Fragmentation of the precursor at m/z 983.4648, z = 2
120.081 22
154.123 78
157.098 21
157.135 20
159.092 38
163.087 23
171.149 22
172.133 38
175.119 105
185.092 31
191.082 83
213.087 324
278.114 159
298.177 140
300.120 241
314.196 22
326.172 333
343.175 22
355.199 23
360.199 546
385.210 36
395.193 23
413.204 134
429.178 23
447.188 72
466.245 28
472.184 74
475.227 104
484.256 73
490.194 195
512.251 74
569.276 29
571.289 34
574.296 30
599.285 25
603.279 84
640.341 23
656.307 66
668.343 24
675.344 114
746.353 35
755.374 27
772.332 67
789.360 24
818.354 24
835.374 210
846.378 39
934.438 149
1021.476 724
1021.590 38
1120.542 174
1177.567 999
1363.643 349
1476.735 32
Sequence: (+43.01)-FSPDLWGVSVC(+57.02)TVDGQR
P(correct): 80%
Competing matches: none
Neutral mass: 1964.915 Da
Interpreted peaks: {"y1": 175.12, "y3": 360.20, "y4": 475.23, "y5": 574.30, "y6": 675.34, "y7": 835.37, "y8": 934.44, "y9": 1021.48, "y10": 1120.54, "y11": 1177.57, "y12": 1363.64, "y13": 1476.74, "b1": 191.08, "b2": 278.11, "b4": 490.19, "b5": 603.28, "b6": 789.36, "b7": 846.38, "y3-NH3": 343.18, "y7-NH3": 818.35, "b4-H2O": 472.18, "a1": 163.09, "internal GV": 157.10, "internal SP": 185.09, "internal PD": 213.09, "internal SPD": 300.12, "internal PDL": 326.17, "internal SPDL": 413.20, "internal PDLW": 512.25, "internal PDLWG": 569.28, "internal PDLWGV": 668.34, "imm. F": 120.08, "imm. W": 159.09}

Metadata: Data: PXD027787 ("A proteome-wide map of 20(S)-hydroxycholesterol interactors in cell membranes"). The sample was prepared from Mus musculus. Recorded for this sample: strain: NIH3T3; material: cell lysate; extract: biotinylated 20(S)-hydroxycholesterol probe pulldown. Cleaved with trypsin. Fragmentation method: HCD.